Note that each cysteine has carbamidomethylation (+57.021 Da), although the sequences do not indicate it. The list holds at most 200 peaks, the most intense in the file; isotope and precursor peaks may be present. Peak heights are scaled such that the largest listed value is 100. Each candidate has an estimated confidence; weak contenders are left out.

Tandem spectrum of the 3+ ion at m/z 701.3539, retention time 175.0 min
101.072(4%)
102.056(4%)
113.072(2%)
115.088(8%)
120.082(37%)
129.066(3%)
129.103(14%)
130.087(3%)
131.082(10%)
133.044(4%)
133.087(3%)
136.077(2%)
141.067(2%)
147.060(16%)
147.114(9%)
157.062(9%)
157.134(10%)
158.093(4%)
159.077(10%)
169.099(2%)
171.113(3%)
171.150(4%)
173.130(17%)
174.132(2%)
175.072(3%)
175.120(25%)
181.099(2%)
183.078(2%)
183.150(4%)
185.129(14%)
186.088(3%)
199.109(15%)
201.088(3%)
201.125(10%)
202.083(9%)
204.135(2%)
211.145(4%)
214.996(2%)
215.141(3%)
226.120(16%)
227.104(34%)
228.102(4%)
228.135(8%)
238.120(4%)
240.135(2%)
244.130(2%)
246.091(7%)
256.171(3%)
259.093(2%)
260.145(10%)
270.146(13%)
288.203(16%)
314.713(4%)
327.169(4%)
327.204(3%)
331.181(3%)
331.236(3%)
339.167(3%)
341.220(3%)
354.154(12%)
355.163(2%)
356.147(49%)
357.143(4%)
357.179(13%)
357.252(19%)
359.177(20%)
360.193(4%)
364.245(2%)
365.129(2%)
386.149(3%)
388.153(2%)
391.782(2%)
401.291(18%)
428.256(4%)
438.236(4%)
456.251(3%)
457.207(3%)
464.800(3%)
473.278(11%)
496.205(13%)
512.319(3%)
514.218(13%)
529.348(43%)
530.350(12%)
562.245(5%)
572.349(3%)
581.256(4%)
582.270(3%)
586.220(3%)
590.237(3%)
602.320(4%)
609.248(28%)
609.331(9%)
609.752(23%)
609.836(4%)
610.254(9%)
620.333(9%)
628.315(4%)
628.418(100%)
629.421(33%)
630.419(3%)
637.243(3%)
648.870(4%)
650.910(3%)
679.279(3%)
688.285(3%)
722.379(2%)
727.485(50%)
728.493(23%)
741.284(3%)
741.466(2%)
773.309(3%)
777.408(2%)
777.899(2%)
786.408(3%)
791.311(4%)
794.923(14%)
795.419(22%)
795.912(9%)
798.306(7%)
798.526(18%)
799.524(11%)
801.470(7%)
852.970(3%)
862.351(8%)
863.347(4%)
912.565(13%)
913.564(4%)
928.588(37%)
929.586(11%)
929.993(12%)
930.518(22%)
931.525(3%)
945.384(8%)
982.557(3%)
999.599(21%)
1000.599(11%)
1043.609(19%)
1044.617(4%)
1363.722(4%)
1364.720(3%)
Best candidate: GTPEQ[+0.9840]PQCGFSNAVVQILR
Posterior probability: 0.98
Mods: deamidation on Q5 | Share of listed intensity explained: 48% | Bonds covered: 12 of 18 | Species: Homo sapiens | Measured neutral mass: 2101.040 Da
Peak identities: Imm-Q (101.07); Imm-E (102.06); Imm-F (120.08); a2 (131.08); Imm-C(cam) (133.04); b2-H2O (141.07); y1-NH3 (158.09); b2 (159.08); y1 (175.12); a3 (228.14); b3-H2O (238.12); y2 (288.20); y5^2 (314.71); internal-VVQ (327.20); internal-VQI (341.22); internal-Q[+0.9840]PQ (355.16); internal-PEQ[+0.9840] (356.15); y6^2 (364.25); internal-CGF (365.13); internal-PQC (386.15); y3 (401.29); b5-H2O (496.21); y4-NH3 (512.32); b5 (514.22); y4 (529.35); y4 13C (530.35); internal-PEQ[+0.9840]PQ (581.26); y5 (628.42); y5 13C (629.42); y5 13C2 (630.42); y6 (727.49); y6 13C (728.49); y14-NH3^2 (786.41); y14^2 (794.92); y14^2 13C (795.42); y7 (798.53); y7 13C (799.52); y8 (912.57); y8 13C (913.56); y9 (999.60); y9 13C (1000.60); y12 (1363.72); y12 13C (1364.72)

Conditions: The sample originates from Homo sapiens. Enzymatic digestion was performed using trypsin. Precursors were fragmented using HCD.